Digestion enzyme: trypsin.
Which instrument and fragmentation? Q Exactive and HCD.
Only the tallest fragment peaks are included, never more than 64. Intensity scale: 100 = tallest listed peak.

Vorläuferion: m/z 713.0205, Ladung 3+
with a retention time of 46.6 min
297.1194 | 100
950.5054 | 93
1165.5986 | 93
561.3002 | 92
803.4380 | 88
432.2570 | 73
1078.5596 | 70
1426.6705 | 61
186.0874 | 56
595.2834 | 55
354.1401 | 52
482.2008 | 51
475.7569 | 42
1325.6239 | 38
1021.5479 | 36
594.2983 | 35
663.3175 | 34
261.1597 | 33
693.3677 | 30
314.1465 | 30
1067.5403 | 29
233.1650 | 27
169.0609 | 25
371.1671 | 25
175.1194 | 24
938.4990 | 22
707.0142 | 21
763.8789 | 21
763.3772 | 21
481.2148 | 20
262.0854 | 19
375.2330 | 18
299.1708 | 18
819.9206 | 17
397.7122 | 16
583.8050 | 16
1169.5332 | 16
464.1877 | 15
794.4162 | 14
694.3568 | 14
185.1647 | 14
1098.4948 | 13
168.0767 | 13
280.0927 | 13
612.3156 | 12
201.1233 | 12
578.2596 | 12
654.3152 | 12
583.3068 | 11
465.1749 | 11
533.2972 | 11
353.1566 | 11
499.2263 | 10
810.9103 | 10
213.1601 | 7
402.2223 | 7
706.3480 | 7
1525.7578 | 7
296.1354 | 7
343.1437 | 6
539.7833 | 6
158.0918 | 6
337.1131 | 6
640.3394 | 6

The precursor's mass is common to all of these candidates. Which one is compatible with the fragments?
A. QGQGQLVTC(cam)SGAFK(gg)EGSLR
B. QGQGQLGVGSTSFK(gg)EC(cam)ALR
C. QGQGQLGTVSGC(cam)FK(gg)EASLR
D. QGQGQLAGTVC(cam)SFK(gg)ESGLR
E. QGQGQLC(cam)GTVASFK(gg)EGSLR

Option A: QGQGQLVTC(cam)SGAFK(gg)EGSLR. Matched ions (b and y): 24 for A, 9 for B, 10 for C, 15 for D and 16 for E.

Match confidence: 0.99
What each peak is: [(175.12, "y1"), (375.23, "y3"), (432.26, "y4"), (561.30, "y5"), (803.44, "y6"), (402.22, "y6^2+"), (950.51, "y7"), (475.76, "y7^2+"), (1021.55, "y8"), (1078.56, "y9"), (539.78, "y9^2+"), (1165.60, "y10"), (583.31, "y10^2+"), (1325.62, "y11"), (663.32, "y11^2+"), (1426.67, "y12"), (1525.76, "y13"), (763.38, "y13^2+"), (819.92, "y14^2+"), (186.09, "b2"), (314.15, "b3"), (371.17, "b4"), (499.23, "b5"), (612.32, "b6"), (654.32, "y11-18^2+"), (810.91, "y14-18^2+"), (168.08, "b2-18"), (169.06, "b2-17"), (296.14, "b3-18"), (297.12, "b3-17"), (353.16, "b4-18"), (354.14, "b4-17"), (481.21, "b5-18"), (482.20, "b5-17"), (594.30, "b6-18"), (595.28, "b6-17"), (693.37, "b7-18"), (694.36, "b7-17"), (794.42, "b8-18"), (1098.49, "b11-18"), (1169.53, "b12-18"), (158.09, "a2"), (707.01, "prec-18^3+"), (185.16, "int. LV-28"), (201.12, "int. VT"), (213.16, "int. LV"), (262.09, "int. TC(cam)"), (299.17, "int. GQL"), (583.81, "y10^2+ isotope"), (763.88, "y13^2+ isotope")]